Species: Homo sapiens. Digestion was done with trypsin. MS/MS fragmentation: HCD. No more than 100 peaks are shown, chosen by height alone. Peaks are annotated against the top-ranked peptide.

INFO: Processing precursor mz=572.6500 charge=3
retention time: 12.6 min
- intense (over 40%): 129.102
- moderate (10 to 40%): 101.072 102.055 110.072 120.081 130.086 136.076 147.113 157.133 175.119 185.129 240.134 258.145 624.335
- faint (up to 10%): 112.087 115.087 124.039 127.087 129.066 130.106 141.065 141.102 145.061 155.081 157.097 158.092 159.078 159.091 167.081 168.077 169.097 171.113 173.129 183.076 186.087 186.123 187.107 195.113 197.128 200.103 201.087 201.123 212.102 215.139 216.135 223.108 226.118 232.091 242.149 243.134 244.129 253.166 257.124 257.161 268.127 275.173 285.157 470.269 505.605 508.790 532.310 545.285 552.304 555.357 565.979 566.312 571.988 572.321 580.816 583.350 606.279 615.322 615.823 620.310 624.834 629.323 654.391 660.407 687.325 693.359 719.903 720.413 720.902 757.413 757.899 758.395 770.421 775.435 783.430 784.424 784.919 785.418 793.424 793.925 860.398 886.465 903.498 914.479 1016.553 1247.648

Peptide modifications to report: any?
No modifications to list.

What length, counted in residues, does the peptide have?
The peptide is 17 residues long.

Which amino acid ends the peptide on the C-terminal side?
Lysine, K.

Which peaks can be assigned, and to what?
101.072 is imm Q, 129.102 is y1-H2O, 130.086 is y1-NH3, 130.106 is y1-H2O+i, 147.113 is y1, 157.133 is a2, 185.129 is b2, 226.118 is internal-GVS-H2O, 232.091 is internal-SGS, 244.129 is internal-GVS, 257.124 is internal-AQG, 257.161 is y2-H2O, 258.145 is y2-NH3, 275.173 is y2, 285.157 is internal-QGV, 508.790 is y9(2+), 532.310 is y5, 552.304 is y10(2+), 580.816 is y11(2+), 615.322 is y12-H2O(2+), 615.823 is y12-NH3(2+), 624.335 is y12(2+), 624.834 is y12(2+)+i, 660.407 is y6, 757.413 is y7-H2O, 757.899 is y15-NH3(2+), 758.395 is y7-NH3, 775.435 is y7, 793.424 is y16-NH3(2+), 793.925 is y16-NH3(2+)+i, 886.465 is y8-NH3, 903.498 is y8, 1247.648 is y12

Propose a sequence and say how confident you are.
* IAQGVSGSIQDKGSIQK (0.99)

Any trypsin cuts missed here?
Cleavage was missed after K12, for a total of 1.

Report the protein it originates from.
Inosine-5'-monophosphate dehydrogenase 1 (IMPDH1, P20839), residues 439 to 455.